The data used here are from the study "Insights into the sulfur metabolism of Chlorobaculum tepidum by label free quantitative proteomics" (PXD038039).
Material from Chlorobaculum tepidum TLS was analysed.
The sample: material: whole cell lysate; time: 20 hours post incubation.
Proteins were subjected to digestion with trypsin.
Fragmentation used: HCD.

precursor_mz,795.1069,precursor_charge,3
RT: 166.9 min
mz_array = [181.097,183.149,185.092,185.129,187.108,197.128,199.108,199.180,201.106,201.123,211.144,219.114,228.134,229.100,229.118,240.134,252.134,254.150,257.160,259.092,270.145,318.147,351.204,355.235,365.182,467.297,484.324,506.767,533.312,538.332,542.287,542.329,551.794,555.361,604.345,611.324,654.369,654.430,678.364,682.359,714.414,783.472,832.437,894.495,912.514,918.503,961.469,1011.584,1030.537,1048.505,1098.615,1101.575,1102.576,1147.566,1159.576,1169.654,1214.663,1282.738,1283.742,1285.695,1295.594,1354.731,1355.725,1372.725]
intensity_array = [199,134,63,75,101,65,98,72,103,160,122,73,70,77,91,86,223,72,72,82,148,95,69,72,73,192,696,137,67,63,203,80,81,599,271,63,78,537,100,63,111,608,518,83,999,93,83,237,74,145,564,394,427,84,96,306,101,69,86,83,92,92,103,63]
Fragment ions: y4 (484.324) | y5 (555.361) | y6 (654.430) | y7 (783.472) | y8 (912.514) | y9 (1011.584) | y10 (1098.615) | y11 (1169.654) | y12 (1282.738) | b5 (533.312) | b6 (604.345) | b7 2+ (351.204) | b8 (832.437) | b10 (1030.537) | b11 (1101.575) | b12 (1214.663) | b13 (1285.695) | b14 (1372.725) | y2-NH3 (257.160) | y4-NH3 (467.297) | y5-NH3 (538.332) | y8-H2O (894.495) | b2-NH3 (211.144) | b10-H2O 2+ (506.767) | b11-H2O 2+ (542.287) | internal-PT-H2O (181.097) | internal-AI (185.129) | internal-SV (187.108) | internal-PT (199.108) | internal-PM-CO (201.106) | internal-VE-CO (201.123) | internal-FA (219.114) | internal-PM (229.100) | internal-VE (229.118) | internal-PTA-H2O (252.134) | internal-EE (259.092) | internal-PTA (270.145) | internal-PMPTAI (611.324) | b11 M+1 (1102.576) | y12 M+1 (1283.742)
Rank 1: KVFASAPMPTAIASVEEVAPIVR
Match confidence: 99%
Other candidates: none found
Theoretical neutral mass: 2382.2981 Da | Error: +0.3 ppm | Backbone bonds with an ion: 14 of 22 | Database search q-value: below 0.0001 | From protein: Oxidoreductase, short-chain dehydrogenase/reductase family (CT1774, Q8KBL2) | Location: 240-262 | Species: Chlorobaculum tepidum